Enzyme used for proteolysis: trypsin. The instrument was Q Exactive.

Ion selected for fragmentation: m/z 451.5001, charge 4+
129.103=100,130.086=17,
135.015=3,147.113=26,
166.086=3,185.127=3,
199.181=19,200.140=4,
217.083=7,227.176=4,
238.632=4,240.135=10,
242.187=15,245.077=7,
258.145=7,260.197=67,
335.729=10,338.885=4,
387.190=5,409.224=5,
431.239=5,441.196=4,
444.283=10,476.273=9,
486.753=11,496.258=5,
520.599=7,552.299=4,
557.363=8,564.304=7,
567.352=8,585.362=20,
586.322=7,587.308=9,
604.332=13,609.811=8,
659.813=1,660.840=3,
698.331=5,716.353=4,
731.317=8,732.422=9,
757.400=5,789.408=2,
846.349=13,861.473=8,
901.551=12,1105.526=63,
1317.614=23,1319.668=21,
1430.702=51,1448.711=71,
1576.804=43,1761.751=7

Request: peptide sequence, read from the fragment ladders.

Neutral precursor mass: 1801.971 Da, from m/z 451.5001 at charge 4+.

From the C-terminus, the y series, with water plus one proton (19.018) as its origin:
y1 147.113: +128.095 = K
y2 260.197: +113.084 = L/I
y4 476.273: +216.076 = maybe D + T, or E + S; order not shown
y5 604.332: +128.059 = Q
y6 732.422: +128.090 = K
y7 861.473: +129.051 = E
y ion 1319.668: +458.195 = unidentified residues
y ion 1448.711: +129.043 = E
y ion 1576.804: +128.093 = K
Subtracting the last y ion from MH+: 226.17 = tentatively L/I + L/I

b series read N-terminus first; origin at a proton (1.007):
b2 227.176: +226.169 = tentatively L/I + L/I
b ion 585.362: +358.186 = unidentified residues

Joining the ladders at b 585.362 and y 1319.668: 101.04 = T
Joining the ladders at b 585.362 and y 861.473: 357.15 = unidentified residues

Putting the steps together: [gap 226.169]KET[gap 357.15]EKQ[gap 216.076]LK. This is not a full sequence. L is written for L/I.

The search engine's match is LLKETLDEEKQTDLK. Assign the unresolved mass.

226.169: LL, 226.168 by calculation
357.15: LDE, 357.154 by calculation
216.076: TD, 216.075 by calculation
Peptide mass: 1801.967 Da (calculated).

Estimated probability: 99%
Ions assigned:
y1 147.11
y2 260.20
y4 476.27
y5 604.33
y6 732.42
y7 861.47
y7^2 431.24
y10^2 609.81
y11 1319.67
y12 1448.71
y13 1576.80
b2 227.18
b5 585.36
y1-H2O 129.10
y1-NH3 130.09
y2-H2O 242.19
y5-H2O 586.32
y5-NH3 587.31
y8-H2O^2 486.75
y12-H2O 1430.70
y12-NH3^2 716.35
b5-H2O 567.35
a2 199.18
a5 557.36
internal-TD 217.08
internal-KE-H2O 240.14
internal-DE 245.08
internal-KE 258.15
internal-EEK 387.19